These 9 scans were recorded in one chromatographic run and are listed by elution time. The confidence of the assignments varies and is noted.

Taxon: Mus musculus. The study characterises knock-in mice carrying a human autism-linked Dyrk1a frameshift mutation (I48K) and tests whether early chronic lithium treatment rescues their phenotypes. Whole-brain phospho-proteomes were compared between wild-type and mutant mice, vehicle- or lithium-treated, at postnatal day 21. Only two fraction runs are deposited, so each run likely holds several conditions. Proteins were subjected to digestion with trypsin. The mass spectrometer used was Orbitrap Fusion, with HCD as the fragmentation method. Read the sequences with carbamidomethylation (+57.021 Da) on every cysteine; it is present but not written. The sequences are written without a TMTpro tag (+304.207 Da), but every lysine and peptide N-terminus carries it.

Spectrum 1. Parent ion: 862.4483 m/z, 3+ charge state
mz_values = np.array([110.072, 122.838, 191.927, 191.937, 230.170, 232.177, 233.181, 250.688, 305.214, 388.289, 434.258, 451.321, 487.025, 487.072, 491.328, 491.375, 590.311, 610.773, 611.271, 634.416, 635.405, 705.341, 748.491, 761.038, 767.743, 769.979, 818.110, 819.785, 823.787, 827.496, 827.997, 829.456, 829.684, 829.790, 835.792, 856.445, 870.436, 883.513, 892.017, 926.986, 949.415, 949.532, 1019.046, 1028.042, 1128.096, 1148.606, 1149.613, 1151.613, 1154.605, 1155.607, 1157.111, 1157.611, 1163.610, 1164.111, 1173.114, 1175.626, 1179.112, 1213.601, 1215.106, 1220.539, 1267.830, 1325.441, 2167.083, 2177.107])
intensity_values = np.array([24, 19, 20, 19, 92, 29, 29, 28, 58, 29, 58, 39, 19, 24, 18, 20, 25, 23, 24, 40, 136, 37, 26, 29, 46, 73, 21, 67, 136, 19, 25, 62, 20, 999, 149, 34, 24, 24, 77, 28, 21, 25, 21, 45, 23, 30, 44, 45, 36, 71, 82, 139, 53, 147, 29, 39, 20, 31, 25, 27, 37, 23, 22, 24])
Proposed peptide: ESS[Phospho]DEDRDSKLPSK
Probability correct: 0.60
Lower-ranked matches: ES[Phospho]SDEDRDSKLPSK (confidence 0.40)
Annotation (top candidate): tag ion = 305.214; b1 = 434.258; y1 = 451.321; b3-H3PO4 = 590.311; b8-H3PO4^2+ = 610.773; b8-H3PO4^2+ iso1 = 611.271; y6^2+ = 634.416; y3 = 635.405; b4-H3PO4 = 705.341; y4 = 748.491; y8^2+ = 769.979; y9^2+ = 827.496; y9^2+ iso1 = 827.997; precursor-H3PO4^3+ = 829.790; precursor-H2O^3+ = 856.445; b10-H3PO4^2+ = 870.436; y10^2+ = 892.017; b11-H3PO4^2+ = 926.986; b6-H3PO4 = 949.415; y11^2+ = 949.532; b8-H3PO4 = 1220.539; y6 = 1267.830

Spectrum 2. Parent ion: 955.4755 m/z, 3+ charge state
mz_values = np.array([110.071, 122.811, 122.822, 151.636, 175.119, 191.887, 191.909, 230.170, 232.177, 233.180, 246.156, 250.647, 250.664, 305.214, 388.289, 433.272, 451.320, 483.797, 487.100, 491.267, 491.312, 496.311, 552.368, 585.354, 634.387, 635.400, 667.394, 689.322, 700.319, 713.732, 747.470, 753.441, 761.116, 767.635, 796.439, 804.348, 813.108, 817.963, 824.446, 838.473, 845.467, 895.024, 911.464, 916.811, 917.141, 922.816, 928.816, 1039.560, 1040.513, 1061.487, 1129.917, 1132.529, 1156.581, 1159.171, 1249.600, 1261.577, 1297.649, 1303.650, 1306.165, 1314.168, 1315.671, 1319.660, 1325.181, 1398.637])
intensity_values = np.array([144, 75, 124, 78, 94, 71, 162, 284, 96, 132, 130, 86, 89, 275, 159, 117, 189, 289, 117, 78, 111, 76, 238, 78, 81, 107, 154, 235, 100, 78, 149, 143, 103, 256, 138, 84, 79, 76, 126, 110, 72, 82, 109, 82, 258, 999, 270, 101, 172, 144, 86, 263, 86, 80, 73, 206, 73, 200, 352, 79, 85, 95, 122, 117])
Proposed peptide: QKGS[Phospho]YLTHEASGLDEQGEAR
Probability correct: 0.98
Annotation: imm H = 110.071; y1 = 175.119; y2 = 246.156; tag ion = 305.214; b1 = 433.272; b4-H3PO4^2+ = 496.311; b6-H3PO4^2+ = 634.387; y6 = 689.322; b8-H3PO4^2+ = 753.441; y7 = 804.348; b9-H3PO4^2+ = 817.963; precursor-H3PO4^3+ = 922.816; b14-H3PO4^2+ = 1039.560; y10 = 1061.487; y11 = 1132.529; y12 = 1261.577; y13 = 1398.637

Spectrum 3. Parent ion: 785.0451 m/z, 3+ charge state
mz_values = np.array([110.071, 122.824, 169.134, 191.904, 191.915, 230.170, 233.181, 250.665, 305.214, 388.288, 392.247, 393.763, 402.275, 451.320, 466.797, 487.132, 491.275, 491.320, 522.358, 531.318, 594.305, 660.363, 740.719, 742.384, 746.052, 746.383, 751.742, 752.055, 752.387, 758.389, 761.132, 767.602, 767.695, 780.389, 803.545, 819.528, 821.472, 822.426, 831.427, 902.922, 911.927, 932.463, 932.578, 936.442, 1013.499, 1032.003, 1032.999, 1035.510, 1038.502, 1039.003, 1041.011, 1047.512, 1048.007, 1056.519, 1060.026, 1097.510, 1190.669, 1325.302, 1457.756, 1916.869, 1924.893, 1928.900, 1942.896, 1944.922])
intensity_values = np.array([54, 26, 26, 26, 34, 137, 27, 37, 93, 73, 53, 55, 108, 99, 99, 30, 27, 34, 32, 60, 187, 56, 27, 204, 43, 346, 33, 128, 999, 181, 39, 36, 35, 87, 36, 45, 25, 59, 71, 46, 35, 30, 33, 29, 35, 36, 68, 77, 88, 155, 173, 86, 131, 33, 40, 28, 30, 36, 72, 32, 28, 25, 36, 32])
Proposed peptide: SSDWSS[Phospho]EEEEPVRK
Probability correct: 0.50
Lower-ranked matches: SSDWS[Phospho]SEEEEPVRK (confidence 0.50)
Annotation (top candidate): tag ion = 305.214; b1 = 392.247; y4-NH3^2+ = 393.763; y4^2+ = 402.275; y1 = 451.320; y5^2+ = 466.797; y6^2+ = 531.318; b3 = 594.305; y8^2+ = 660.363; precursor-H3PO4^3+ = 752.387; b4 = 780.389; y4 = 803.545; y11-H3PO4^2+ = 831.427; b13-H3PO4^2+ = 902.922; y13-H3PO4^2+ = 932.463; y5 = 932.578; b6-H3PO4 = 936.442; y7 = 1190.669

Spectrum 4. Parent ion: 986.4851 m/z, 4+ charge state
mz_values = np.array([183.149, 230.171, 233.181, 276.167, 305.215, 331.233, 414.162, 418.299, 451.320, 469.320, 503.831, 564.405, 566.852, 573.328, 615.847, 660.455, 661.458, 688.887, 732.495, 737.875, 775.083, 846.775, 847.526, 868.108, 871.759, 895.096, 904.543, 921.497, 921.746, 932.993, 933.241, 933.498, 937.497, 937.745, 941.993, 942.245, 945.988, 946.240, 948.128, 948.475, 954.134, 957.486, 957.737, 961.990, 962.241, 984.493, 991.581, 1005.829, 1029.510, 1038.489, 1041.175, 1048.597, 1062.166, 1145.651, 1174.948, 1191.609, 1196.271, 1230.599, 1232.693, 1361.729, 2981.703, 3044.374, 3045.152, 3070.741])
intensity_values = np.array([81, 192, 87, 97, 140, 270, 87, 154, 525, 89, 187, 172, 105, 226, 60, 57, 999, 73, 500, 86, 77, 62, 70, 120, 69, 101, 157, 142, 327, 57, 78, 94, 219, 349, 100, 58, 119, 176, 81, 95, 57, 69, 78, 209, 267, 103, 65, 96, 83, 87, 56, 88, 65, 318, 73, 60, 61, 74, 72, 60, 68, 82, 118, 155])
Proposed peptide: LSKS[Phospho]GS[Phospho]EDEM[Oxidation]KDADESPGSGDAPLK
Probability correct: 0.90
Lower-ranked matches: LS[Phospho]KSGS[Phospho]EDEM[Oxidation]KDADESPGSGDAPLK (confidence 0.05)
Annotation (top candidate): tag ion = 305.215; y3^2+ = 331.233; PGSGD internal = 414.162; b1 = 418.299; y1 = 451.320; b3^2+ = 469.320; b4-H3PO4^2+ = 503.831; y2 = 564.405; y9^2+ = 573.328; b6-H3PO4^2+ = 615.847; y3 = 661.458; y4 = 732.495; b8-H3PO4^2+ = 737.875; y5 = 847.526; y6 = 904.543; precursor-H3PO4^4+ = 961.990; precursor-H3PO4^4+ iso1 = 962.241; y7 = 991.581; y8 = 1048.597; y9 = 1145.651; y10 = 1232.693; y11 = 1361.729

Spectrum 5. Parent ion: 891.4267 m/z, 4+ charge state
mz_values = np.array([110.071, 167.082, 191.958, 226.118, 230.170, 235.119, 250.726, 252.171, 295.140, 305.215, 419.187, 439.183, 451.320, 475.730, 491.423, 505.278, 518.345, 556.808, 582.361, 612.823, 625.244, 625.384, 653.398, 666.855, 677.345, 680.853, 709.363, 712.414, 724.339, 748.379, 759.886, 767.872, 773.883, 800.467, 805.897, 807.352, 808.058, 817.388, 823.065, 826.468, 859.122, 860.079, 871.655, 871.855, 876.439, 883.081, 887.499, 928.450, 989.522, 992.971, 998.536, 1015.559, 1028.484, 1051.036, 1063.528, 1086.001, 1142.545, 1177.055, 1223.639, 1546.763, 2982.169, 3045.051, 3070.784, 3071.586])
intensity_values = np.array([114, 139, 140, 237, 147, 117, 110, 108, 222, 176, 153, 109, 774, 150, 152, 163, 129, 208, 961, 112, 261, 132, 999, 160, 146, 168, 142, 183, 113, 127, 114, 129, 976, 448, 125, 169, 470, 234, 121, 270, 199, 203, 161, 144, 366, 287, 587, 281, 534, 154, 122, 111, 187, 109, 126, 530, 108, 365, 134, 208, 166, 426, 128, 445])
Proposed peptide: ENEAQLPHHGEPPDEADLS[Phospho]PQSFAMK
Probability correct: 0.99
Annotation: imm H = 110.071; PQ internal = 226.118; PH internal = 235.119; tag ion = 305.215; EPPD internal = 439.183; y1 = 451.320; y7^2+ = 556.808; y2 = 582.361; PPDEAD internal = 625.244; y3 = 653.398; b3 = 677.345; b9^2+ = 680.853; b10^2+ = 709.363; b17^3+ = 724.339; b4 = 748.379; b11^2+ = 773.883; y4 = 800.467; b5 = 876.439; y5 = 887.499; b14^2+ = 928.450; b6 = 989.522; b15^2+ = 992.971; y6-NH3 = 998.536; y6 = 1015.559; b16^2+ = 1028.484; b17^2+ = 1086.001; b18^2+ = 1142.545; b19-H3PO4^2+ = 1177.055; b8 = 1223.639; b11 = 1546.763

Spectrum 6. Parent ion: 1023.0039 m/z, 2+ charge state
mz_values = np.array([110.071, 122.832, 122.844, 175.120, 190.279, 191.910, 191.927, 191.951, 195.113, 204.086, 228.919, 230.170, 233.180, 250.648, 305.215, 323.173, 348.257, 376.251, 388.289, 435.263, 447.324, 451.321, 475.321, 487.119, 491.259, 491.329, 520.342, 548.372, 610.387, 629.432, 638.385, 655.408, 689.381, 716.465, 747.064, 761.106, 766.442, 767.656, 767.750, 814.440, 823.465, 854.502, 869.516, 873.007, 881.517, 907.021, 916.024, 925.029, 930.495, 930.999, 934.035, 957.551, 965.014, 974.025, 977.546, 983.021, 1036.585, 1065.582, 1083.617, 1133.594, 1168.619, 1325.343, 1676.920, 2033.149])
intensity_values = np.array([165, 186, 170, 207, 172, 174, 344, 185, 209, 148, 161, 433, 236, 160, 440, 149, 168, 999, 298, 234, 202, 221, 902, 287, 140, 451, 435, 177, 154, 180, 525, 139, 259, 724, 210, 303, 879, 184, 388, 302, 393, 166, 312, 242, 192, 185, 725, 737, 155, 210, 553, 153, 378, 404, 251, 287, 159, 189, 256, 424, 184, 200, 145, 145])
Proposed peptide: AVYQGPGSS[Phospho]PVKS[Phospho]
Probability correct: 0.95
Lower-ranked matches: AVYQGPGS[Phospho]SPVKS[Phospho] (confidence 0.05)
Annotation (top candidate): tag ion = 305.215; a1 = 348.257; b1 = 376.251; a2 = 447.324; b2 = 475.321; y2-H3PO4 = 520.342; a3 = 610.387; PVK internal = 629.432; b3 = 638.385; y4-H3PO4 = 716.465; b4 = 766.442; y4 = 814.440; b5 = 823.465; b12-H3PO4^2+ = 881.517; b12^2+ = 930.495; b12^2+ iso1 = 930.999; precursor-H3PO4^2+ = 974.025; b7 = 977.546; b9-H3PO4 = 1133.594

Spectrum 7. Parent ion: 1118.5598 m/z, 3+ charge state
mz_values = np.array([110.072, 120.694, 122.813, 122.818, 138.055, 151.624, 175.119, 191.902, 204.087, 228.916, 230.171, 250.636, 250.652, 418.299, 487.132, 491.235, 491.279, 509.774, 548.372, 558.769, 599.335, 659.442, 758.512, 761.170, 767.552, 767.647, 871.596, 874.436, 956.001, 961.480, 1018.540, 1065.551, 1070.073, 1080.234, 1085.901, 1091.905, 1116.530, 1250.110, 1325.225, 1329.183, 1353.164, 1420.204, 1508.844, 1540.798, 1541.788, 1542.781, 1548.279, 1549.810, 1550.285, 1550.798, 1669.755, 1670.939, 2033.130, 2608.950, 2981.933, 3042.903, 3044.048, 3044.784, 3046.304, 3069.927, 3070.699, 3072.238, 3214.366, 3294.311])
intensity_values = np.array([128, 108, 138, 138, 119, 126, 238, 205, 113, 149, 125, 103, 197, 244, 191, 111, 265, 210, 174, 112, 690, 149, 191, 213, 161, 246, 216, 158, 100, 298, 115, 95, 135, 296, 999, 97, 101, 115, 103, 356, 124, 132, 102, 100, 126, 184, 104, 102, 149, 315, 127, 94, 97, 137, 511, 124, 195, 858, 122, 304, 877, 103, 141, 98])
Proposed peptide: LGIAVIHGEAQDAESDLVDGRHS[Phospho]PPMVR
Probability correct: 0.90
Annotation: imm H = 110.072; y1 = 175.119; b1 = 418.299; y9-H3PO4^2+ = 509.774; y5 = 599.335; b4 = 659.442; b5 = 758.512; b6 = 871.596; y16-H3PO4^2+ = 874.436; b16^2+ = 956.001; y9-H3PO4 = 1018.540; precursor-H3PO4^3+ = 1085.901; b23-H3PO4^2+ = 1329.183; b12 = 1508.844

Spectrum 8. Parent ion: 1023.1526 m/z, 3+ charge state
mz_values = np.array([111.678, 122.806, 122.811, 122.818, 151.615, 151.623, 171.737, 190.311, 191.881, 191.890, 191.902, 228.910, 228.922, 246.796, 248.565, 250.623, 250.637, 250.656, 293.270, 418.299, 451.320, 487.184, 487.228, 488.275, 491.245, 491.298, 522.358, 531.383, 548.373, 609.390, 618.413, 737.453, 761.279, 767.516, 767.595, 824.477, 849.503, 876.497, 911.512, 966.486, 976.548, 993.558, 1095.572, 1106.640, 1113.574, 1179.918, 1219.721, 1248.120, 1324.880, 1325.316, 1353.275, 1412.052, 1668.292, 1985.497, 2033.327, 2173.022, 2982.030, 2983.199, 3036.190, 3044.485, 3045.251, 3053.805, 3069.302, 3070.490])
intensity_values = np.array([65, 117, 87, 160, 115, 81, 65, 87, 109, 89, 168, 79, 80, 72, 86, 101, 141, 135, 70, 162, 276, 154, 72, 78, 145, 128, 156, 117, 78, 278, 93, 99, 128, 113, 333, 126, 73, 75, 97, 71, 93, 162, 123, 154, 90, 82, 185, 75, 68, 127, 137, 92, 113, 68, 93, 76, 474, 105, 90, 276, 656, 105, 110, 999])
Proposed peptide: IISGSSGSLLSS[Phospho]GS[Phospho]QESDSSQSAK
Probability correct: 0.30
Lower-ranked matches: IISGSSGSLLS[Phospho]SGS[Phospho]QESDSSQSAK (confidence 0.20); IISGSSGSLLS[Phospho]S[Phospho]GSQESDSSQSAK (confidence 0.15); IISGSSGSLLSSGS[Phospho]QES[Phospho]DSSQSAK (confidence 0.10); another sequence or form (confidence 0.25)
Annotation (top candidate): b1 = 418.299; y1 = 451.320; y2 = 522.358; b2 = 531.383; y3 = 609.390; b3 = 618.413; y4 = 737.453; y5 = 824.477; b6 = 849.503; y6 = 911.512; b8 = 993.558; b9 = 1106.640; y8 = 1113.574; b10 = 1219.721

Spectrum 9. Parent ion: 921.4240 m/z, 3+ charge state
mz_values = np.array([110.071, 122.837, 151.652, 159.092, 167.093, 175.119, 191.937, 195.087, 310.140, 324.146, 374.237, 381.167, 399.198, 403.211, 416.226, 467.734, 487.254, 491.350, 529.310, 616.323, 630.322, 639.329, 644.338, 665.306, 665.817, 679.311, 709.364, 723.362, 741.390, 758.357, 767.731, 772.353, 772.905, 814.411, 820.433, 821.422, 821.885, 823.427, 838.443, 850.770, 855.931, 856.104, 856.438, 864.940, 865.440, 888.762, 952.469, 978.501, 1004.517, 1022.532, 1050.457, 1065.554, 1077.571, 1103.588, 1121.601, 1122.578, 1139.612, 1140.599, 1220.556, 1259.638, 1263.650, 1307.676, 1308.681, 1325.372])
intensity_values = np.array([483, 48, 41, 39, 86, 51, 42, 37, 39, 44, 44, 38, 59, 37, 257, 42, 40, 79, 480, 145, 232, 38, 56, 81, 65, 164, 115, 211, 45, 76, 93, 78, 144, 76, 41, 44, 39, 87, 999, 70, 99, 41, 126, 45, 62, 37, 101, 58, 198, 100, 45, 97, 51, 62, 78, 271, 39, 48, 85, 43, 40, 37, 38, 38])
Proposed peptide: S[Phospho]FGSGTELGHWVTT[Phospho]PPDIPGSR
Probability correct: 0.85
Lower-ranked matches: S[Phospho]FGSGTELGHWVT[Phospho]TPPDIPGSR (confidence 0.10)
Annotation (top candidate): imm H = 110.071; imm W = 159.092; GH-CO internal = 167.093; y1 = 175.119; GH internal = 195.087; PPD internal = 310.140; HW internal = 324.146; GHW internal = 381.167; y4-NH3 = 399.198; y4 = 416.226; y5 = 529.310; b10-H3PO4^2+ = 630.322; y6 = 644.338; b10^2+ = 679.311; b11-H3PO4^2+ = 723.362; y7 = 741.390; b11^2+ = 772.353; y8-H2O = 820.433; y8-NH3 = 821.422; b12^2+ = 821.885; b6-H3PO4 = 823.427; y8 = 838.443; precursor-H3PO4^3+ = 888.762; b7-H3PO4 = 952.469; y10-H3PO4 = 1022.532; b7 = 1050.457; b8-H3PO4 = 1065.554; y11-H3PO4 = 1121.601; b9-H3PO4 = 1122.578; b9 = 1220.556; b10-H3PO4 = 1259.638; y12-H3PO4 = 1307.676; y12-H3PO4 iso1 = 1308.681